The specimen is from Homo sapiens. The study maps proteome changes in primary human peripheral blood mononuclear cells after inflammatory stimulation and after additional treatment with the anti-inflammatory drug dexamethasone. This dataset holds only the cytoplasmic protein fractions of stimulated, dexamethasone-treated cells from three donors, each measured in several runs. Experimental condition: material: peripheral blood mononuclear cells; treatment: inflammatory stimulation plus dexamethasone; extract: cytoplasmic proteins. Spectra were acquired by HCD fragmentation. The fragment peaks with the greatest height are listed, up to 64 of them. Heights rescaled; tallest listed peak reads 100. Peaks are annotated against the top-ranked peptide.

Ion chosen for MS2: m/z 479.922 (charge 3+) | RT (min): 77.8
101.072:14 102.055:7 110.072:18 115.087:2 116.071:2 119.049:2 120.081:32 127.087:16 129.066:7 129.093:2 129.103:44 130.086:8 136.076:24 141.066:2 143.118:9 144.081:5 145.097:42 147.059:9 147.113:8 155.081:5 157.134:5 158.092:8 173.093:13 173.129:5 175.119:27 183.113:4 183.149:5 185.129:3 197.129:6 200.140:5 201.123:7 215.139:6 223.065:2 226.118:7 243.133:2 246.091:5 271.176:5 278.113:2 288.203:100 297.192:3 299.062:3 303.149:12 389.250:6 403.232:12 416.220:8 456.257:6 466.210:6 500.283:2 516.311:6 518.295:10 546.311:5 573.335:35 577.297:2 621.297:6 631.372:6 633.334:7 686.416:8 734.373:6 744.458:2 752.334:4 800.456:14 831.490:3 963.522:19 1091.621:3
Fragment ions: y1 +R (175.119) | y2 +L (288.203) | y3 +D (403.232) | y4 +L (516.311) | y5 +G (573.335) | y6 +L (686.416) | y7 +N (800.456) | y8 +Y (963.522) | y9 +K (1091.621) | y9++ (546.311) | b6 (752.334) | y1-NH3 (158.092) | y2-NH3 (271.176) | YN internal (278.113) | imm(Y) (136.076)
Putative peptide: (+43.01)-TAMKYNLGLDLR (0.98)
PTMs: carbamylation on the N-terminus | Monoisotopic mass: 1436.7446 Da | Matched intensity: 41% | Bond coverage: 9 of 11 | Neutral mass: 1436.744 Da | Residues whose order the peaks leave open: T1-M3